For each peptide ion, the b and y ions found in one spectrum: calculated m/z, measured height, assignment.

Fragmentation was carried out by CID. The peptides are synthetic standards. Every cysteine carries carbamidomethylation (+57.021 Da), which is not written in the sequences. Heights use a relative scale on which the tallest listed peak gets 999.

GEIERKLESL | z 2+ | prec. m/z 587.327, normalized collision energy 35
187.071 40 b2
219.134 50 y2
295.181 20 y5(2+)
300.155 50 b3
348.177 20 y3
357.201 90 b6(2+)
373.232 20 y6(2+)
413.743 80 b7(2+)
429.198 70 b4
437.753 190 y7(2+)
461.261 30 y4
478.264 210 b8(2+)
494.295 340 y8(2+)
521.780 999 b9(2+)
558.817 340 y9(2+)
713.394 80 b6
745.457 80 y6
826.478 110 b7
874.499 60 y7
955.521 70 b8
987.583 50 y8
1042.553 20 b9

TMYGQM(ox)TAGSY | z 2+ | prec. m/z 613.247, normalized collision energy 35
182.081 500 y1
233.095 333 b2
269.113 333 y2
326.135 500 y3
396.159 166 b3
397.172 333 y4
498.219 832 y5
581.239 999 b5
645.255 666 y6
728.274 500 b6
829.322 500 b7
830.335 500 y8
900.359 832 b8
957.380 333 b9
1044.412 999 b10

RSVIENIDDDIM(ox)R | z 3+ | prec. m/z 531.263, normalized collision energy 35
175.119 30 y1
228.650 20 b4(2+)
244.140 20 b2
293.171 20 b5(2+)
322.154 100 y2
333.150 30 y5(2+)
343.209 50 b3
350.193 120 b6(2+)
390.663 200 y6(2+)
406.735 779 b7(2+)
435.238 80 y3
447.205 100 y7(2+)
456.293 270 b4
464.248 170 b8(2+)
504.227 160 y8(2+)
521.762 200 b9(2+)
550.265 110 y4
568.748 20 y9(2+)
579.275 80 b10(2+)
585.336 120 b5
625.290 10 y10(2+)
635.817 30 b11(2+)
665.292 330 y5
674.824 30 y11(2+)
699.378 649 b6
709.335 150 b12(2+)
780.319 999 y6
812.462 110 b7
893.403 30 y7
927.489 10 b8

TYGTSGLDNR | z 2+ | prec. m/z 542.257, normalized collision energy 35
175.119 30 y1
265.118 250 b2
289.162 120 y2
322.140 60 b3
331.167 20 y6(2+)
404.189 100 y3
410.201 40 y8(2+)
423.187 70 b4
491.733 70 y9(2+)
510.219 110 b5
517.273 90 y4
567.241 20 b6
574.294 200 y5
661.326 310 y6
680.325 50 b7
762.374 110 y7
795.352 80 b8
819.396 999 y8
909.395 10 b9

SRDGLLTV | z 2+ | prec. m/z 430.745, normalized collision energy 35
219.134 639 y2
244.140 40 b2
332.218 130 y3
359.167 10 b3
372.206 829 b7(2+)
416.189 10 b4
529.273 210 b5
617.350 50 y6
642.357 999 b6
743.405 779 b7

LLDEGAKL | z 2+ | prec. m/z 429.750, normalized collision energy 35
132.102 20 y1
227.175 300 b2
260.197 50 y2
331.234 10 y3
342.202 80 b3
364.203 30 b7(2+)
373.208 20 y7(2+)
388.255 90 y4
471.245 40 b4
517.298 90 y5
599.304 60 b6
632.325 999 y6
727.398 110 b7
745.409 80 y7

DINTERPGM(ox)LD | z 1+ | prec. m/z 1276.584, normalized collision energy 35
548.238 50 y5
704.340 180 y6
729.353 230 b6
833.382 20 y7
883.427 20 b8
934.430 20 y8
1030.462 50 b9
1048.473 50 y9
1143.546 390 b10
1161.557 999 y10

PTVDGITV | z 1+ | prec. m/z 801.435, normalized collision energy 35
298.176 60 b3
413.203 539 b4
470.225 90 b5
504.266 40 y5
583.309 999 b6
603.335 70 y6
684.356 450 b7